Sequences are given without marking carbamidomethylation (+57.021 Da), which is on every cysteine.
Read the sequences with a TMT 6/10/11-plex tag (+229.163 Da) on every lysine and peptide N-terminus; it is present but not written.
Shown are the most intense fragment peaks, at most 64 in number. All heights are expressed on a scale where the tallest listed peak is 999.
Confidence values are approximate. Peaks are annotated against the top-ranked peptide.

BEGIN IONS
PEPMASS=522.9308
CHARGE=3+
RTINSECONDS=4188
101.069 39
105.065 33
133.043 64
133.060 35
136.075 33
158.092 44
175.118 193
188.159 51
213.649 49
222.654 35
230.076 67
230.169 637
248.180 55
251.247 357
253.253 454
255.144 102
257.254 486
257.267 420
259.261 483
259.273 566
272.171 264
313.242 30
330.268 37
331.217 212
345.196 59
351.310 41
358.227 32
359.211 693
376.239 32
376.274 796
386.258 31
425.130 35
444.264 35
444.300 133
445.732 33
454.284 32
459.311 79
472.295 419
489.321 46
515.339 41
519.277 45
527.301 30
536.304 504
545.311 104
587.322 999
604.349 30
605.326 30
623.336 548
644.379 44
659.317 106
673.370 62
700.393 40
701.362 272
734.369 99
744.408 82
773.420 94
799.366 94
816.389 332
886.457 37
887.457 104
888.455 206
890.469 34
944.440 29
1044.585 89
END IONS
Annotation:
101.07  Q immonium
133.04  C(cam) immonium
230.08  internal DN
230.17  intact tag
331.22  a1
359.21  b1
376.27  y1
444.30  a2
454.28  b2-H2O
472.30  b2
519.28  y2-NH3
536.30  y2
587.32  b3
605.33  y3-H2O
623.34  y3
673.37  a4
701.36  b4
734.37  y4-NH3
799.37  b5-NH3
816.39  b5
944.44  b6
Possible identities: {"EIDNDQSCK": "confident"}
Elemental formula: C58[13C]8H109N15[15N]2O24S
Monoisotopic mass: 1565.7761 Da
Intensity explained: 54%
Bond coverage: 8 of 8
Protein match: Mitochondrial import receptor subunit TOM70 (MGAL_10B059104, A0A8B6EBS0)
Species: Mytilus galloprovincialis
Observed mass: 1565.771 Da
Stretches of unproven order: none

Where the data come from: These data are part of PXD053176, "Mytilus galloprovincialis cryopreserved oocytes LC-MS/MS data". Sample origin: Mytilus galloprovincialis. Recorded for this sample: material: oocytes; multiplexed conditions: seawater control, DMSO 1.5 M, ethylene glycol 1.5 M, each cryoprotectant with flash freezing or monitored slow freezing; fraction: 1. The sample was digested using trypsin. The spectra were recorded on LTQ Orbitrap Elite.